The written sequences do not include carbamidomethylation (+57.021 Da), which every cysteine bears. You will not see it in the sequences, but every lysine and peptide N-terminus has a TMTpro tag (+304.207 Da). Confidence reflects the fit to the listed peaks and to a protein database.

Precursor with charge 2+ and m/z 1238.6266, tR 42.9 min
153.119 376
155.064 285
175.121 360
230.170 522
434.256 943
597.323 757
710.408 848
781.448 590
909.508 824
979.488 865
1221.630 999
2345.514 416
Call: EYIAQMSQLEGGTGSSTISGR (confidence 0.90)
PTMs: only the fixed ones; Formula: C97[13C]7H171N27[15N]2O38S; Calculated monoisotopic mass: 2475.2236 Da; Precursor error: +6.1 ppm; Share of listed intensity explained: 79%; Backbone bonds with an ion: 8 of 20; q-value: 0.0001; Stretches of unproven order: M6-Q8, L9-E10, G11-G20
Peak identities:
y1: 175.121
y11: 979.488
y13: 1221.630
b1: 434.256
b2: 597.323
b3: 710.408
b4: 781.448
b5: 909.508

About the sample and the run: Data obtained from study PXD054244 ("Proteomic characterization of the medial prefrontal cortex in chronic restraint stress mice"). Species: Mus musculus. Conditions of this sample: material: medial prefrontal cortex. Digest: trypsin. Spectra from Orbitrap Fusion Lumos.